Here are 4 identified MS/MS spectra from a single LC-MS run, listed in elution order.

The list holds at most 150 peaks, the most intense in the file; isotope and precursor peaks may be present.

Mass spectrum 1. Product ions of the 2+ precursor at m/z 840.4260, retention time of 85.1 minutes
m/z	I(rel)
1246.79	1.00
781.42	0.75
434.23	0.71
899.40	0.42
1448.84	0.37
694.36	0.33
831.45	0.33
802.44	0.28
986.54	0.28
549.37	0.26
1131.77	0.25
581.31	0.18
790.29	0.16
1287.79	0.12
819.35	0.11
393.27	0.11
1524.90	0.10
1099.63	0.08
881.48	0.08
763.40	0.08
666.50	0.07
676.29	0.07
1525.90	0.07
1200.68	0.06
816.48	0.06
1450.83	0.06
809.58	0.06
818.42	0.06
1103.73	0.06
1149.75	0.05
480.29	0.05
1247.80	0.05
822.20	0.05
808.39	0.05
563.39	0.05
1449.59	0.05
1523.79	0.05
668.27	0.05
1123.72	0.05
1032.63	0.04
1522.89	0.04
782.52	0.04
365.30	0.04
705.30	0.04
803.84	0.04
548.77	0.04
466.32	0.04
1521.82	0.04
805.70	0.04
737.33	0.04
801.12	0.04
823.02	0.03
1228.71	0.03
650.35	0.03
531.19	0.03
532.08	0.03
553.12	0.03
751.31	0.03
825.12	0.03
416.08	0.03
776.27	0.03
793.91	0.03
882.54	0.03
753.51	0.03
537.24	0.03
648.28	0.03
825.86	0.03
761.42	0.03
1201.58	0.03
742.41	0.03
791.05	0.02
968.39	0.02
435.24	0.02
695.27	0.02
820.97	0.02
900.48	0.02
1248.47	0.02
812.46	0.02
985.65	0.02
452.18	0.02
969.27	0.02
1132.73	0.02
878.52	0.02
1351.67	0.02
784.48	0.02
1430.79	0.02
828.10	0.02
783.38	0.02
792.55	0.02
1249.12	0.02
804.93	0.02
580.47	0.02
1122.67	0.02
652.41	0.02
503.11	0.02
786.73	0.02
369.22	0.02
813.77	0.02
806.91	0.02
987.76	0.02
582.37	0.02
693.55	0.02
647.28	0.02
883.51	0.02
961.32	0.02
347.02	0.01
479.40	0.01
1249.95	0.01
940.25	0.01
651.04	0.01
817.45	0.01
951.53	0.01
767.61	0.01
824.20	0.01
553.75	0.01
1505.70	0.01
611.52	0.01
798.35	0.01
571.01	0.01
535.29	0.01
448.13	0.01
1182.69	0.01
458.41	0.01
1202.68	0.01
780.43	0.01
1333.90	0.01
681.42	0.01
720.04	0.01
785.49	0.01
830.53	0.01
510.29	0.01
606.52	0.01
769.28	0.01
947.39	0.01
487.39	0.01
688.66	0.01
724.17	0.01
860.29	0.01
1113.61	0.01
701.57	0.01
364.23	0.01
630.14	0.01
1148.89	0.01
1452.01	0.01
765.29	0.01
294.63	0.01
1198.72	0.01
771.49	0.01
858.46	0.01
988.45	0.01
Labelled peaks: 434.23 y4+, 549.37 y5+, 648.28 y6+, 705.30 y7+, 802.44 y8+, 899.40 y9+, 986.54 y10+, 1099.63 y11+, 1200.68 y12+, 1287.79 y13+, 393.27 b1+, 480.29 b2+, 581.31 b3+, 694.36 b4+, 781.42 b5+, 1032.63 b8+, 1131.77 b9+, 1246.79 b10+, 1448.84 b12+, 881.48 y9-H2O+, 563.39 b3-H2O+, 763.40 b5-H2O+, 1228.71 b10-H2O+, 365.30 a1+, 666.50 a4+, 753.51 a5+, 1103.73 a9+, 831.45 precursor-H2O++, 435.24 y4+ iso1, 582.37 b3+ iso1, 695.27 b4+ iso1, 782.52 b5+ iso1, 900.48 y9+ iso1, 1132.73 b9+ iso1, 1201.58 y12+ iso1, 1247.80 b10+ iso1
Peptide matches:
#1 [TMT6plex]-YSTISPPGVN[Deamidated]SDGR (99%)

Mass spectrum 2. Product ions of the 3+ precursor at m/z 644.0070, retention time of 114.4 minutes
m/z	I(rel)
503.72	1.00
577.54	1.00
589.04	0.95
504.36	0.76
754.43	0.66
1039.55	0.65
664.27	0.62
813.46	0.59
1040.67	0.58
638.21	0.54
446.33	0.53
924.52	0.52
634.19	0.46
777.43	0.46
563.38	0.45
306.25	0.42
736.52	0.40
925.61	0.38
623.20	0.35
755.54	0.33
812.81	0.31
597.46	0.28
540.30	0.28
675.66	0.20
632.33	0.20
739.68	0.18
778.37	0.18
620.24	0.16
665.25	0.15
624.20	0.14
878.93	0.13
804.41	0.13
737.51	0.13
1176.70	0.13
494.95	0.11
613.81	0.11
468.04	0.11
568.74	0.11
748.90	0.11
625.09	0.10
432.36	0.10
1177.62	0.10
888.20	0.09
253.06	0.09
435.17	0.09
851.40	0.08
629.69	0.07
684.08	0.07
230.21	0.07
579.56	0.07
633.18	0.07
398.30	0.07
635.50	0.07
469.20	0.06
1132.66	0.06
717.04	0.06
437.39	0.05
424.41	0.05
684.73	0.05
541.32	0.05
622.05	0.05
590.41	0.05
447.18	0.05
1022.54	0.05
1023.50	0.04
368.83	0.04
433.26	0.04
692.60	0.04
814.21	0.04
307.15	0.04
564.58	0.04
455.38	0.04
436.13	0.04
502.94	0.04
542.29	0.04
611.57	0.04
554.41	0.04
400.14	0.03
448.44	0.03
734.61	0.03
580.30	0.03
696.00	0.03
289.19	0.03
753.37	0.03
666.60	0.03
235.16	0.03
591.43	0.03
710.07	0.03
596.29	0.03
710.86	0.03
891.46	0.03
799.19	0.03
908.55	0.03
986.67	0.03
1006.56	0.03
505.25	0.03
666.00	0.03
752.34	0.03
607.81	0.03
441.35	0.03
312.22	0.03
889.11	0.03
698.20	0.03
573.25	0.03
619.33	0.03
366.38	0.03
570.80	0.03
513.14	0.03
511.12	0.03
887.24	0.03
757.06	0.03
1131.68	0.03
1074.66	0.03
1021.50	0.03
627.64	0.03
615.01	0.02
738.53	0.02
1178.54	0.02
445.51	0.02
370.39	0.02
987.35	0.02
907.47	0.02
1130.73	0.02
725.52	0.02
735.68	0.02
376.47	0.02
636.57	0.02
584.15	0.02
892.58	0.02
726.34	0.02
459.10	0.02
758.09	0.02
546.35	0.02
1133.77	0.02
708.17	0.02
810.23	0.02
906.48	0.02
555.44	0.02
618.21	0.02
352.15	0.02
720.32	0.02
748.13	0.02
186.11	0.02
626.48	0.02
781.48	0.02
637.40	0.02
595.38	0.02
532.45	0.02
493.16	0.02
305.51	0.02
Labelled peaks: 306.25 y2+, 435.17 y3+, 563.38 y4+, 664.27 y5+, 777.43 y6+, 924.52 y7+, 1039.55 y8+, 1176.70 y9+, 589.04 y9++, 398.30 b2+, 540.30 b4+, 754.43 b6+, 446.33 b7++, 1006.56 b8+, 503.72 b8++, 577.54 b9++, 634.19 b10++, 748.90 b12++, 812.81 b13++, 878.93 b14++, 736.52 b6-H2O+, 494.95 b8-H2O++, 675.66 b11-H2O++, 739.68 b12-H2O++, 804.41 b13-NH3++ or b13-H2O++, 638.21 precursor-H2O+++, 541.32 b4+ iso1, 564.58 y4+ iso1, 665.25 y5+ iso1, 737.51 b6-H2O+ iso1, 755.54 b6+ iso1, 778.37 y6+ iso1, 925.61 y7+ iso1, 1177.62 y9+ iso1
Peptide matches:
#1 [TMT6plex]-PAAATLHDFLTQEMR (99%)

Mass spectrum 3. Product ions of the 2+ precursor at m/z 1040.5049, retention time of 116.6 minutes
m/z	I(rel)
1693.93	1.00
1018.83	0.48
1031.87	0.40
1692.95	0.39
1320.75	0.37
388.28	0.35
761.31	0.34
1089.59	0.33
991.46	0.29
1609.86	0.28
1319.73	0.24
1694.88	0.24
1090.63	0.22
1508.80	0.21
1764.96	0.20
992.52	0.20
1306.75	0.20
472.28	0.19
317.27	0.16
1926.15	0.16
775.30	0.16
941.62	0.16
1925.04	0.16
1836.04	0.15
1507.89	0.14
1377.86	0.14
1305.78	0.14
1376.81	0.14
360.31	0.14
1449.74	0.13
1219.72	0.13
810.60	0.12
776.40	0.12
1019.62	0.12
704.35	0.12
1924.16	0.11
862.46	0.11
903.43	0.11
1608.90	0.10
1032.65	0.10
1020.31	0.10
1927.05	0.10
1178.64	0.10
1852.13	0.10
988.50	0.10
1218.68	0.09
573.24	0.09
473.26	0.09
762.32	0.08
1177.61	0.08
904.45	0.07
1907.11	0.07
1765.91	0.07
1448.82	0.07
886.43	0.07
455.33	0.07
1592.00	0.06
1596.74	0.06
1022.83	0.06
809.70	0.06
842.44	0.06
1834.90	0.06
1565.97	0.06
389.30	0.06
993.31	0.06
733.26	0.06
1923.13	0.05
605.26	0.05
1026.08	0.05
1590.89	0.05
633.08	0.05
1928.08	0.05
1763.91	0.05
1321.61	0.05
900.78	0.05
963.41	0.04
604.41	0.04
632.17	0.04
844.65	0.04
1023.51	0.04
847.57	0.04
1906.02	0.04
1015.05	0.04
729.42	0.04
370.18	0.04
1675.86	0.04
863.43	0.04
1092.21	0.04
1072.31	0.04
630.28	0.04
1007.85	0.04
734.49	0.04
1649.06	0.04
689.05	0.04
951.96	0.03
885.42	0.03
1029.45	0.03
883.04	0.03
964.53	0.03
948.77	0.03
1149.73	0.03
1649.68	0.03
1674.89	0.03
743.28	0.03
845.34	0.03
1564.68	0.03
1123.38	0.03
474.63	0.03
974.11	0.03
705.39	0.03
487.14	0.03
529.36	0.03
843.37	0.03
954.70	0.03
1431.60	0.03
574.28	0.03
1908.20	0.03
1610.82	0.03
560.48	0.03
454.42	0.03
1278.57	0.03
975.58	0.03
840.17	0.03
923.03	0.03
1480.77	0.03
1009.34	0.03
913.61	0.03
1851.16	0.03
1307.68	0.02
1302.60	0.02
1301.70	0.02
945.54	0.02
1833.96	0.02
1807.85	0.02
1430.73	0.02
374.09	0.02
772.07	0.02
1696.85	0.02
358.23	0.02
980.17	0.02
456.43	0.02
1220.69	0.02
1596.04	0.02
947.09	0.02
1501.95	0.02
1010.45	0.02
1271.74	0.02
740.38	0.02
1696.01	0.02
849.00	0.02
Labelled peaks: 472.28 y4+, 573.24 y5+, 704.35 y6+, 775.30 y7+, 903.43 y8+, 1089.59 y9+, 1218.68 y10+, 1319.73 y11+, 1448.82 y12+, 1692.95 y14+, 1763.91 y15+, 317.27 b1+, 388.28 b2+, 761.31 b5+, 862.46 b6+, 991.46 b7+, 1177.61 b8+, 1305.78 b9+, 1376.81 b10+, 1507.89 b11+, 1608.90 b12+, 1834.90 b14+, 1906.02 b15+, 358.23 y3-NH3+, 455.33 y4-NH3+, 885.42 y8-H2O+, 886.43 y8-NH3+, 1301.70 y11-H2O+, 1302.60 y11-NH3+, 1430.73 y12-H2O+, 1674.89 y14-H2O+, 1675.86 y14-NH3+, 370.18 b2-H2O+, 1590.89 b12-H2O+, 360.31 a2+, 604.41 a4+, 1031.87 precursor-H2O++, 389.30 b2+ iso1, 456.43 y4-NH3+ iso1, 574.28 y5+ iso1, 705.39 y6+ iso1, 762.32 b5+ iso1, 863.43 b6+ iso1, 904.45 y8+ iso1, 992.52 b7+ iso1, 1090.63 y9+ iso1, 1377.86 b10+ iso1
Peptide matches:
#1 [TMT6plex]-SAPFETEWQAMTPEAR (99%)

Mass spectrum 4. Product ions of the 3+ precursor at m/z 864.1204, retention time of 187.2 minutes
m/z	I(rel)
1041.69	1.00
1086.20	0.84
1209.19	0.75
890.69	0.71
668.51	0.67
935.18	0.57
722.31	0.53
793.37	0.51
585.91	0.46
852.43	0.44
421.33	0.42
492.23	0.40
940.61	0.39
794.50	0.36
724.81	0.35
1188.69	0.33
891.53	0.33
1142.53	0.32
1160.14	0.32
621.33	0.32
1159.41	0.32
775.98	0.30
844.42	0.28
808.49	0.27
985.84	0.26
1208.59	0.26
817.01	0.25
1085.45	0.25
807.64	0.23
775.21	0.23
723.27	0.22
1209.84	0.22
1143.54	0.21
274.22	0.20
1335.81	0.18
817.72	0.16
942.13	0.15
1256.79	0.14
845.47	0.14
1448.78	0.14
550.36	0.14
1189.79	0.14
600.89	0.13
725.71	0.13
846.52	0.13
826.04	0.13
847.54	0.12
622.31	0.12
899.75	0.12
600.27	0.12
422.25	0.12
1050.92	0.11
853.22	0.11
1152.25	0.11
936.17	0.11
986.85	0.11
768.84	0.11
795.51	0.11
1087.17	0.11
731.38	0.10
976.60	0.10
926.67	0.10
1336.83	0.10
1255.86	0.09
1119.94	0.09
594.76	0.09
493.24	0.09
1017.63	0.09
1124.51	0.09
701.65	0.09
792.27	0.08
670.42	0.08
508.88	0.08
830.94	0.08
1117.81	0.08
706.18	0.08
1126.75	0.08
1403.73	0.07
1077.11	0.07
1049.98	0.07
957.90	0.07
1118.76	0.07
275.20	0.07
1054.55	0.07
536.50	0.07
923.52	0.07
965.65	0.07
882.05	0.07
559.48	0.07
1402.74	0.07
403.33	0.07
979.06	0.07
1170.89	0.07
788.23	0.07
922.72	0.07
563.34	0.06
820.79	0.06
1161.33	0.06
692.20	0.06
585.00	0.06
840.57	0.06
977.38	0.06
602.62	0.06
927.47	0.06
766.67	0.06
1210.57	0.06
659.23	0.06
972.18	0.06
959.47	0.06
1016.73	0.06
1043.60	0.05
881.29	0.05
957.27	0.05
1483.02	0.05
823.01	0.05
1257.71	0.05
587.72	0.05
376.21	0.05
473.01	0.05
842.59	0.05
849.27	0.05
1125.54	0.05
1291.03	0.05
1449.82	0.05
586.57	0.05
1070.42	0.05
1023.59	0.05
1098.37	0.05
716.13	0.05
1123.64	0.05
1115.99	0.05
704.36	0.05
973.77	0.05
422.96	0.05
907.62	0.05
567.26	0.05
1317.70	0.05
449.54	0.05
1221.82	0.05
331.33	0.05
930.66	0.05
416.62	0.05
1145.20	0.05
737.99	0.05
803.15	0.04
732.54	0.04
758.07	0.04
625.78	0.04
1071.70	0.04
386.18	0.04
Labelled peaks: 274.22 y2+, 421.33 y3+, 492.23 y4+, 621.33 y5+, 722.31 y6+, 793.37 y7+, 940.61 y8+, 1142.53 y10+, 1402.74 y12+, 600.27 b4+, 731.38 b5+, 844.42 b6+, 959.47 b7+, 1188.69 b10+, 668.51 b11++, 1448.78 b12+, 724.81 b12++, 826.04 b14++, 899.75 b15++, 935.18 b16++, 1049.98 b18++, 1085.45 b19++, 1159.41 b20++, 1208.59 b21++, 704.36 y6-H2O+, 1124.51 y10-H2O+, 890.69 b15-H2O++, 976.60 b17-H2O++, 422.25 y3+ iso1, 493.24 y4+ iso1, 622.31 y5+ iso1, 723.27 y6+ iso1, 732.54 b5+ iso1, 845.47 b6+ iso1, 1143.54 y10+ iso1, 1189.79 b10+ iso1, 1449.82 b12+ iso1
Peptide matches:
#1 [TMT6plex]-EGLAMIN[Deamidated]GTAFITTFATEAFVR (85%)

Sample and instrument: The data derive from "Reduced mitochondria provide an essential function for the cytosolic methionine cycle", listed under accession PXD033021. Sample source (organism): Paratrimastix pyriformis. Recorded for this sample: material: cells; tmt channels: differential centrifugation subcellular fractions (LOPIT). Proteolytic enzyme: trypsin. Instrument: Orbitrap Fusion (fragmentation by CID). MS2 resolution: low (0.5 m/z tolerance).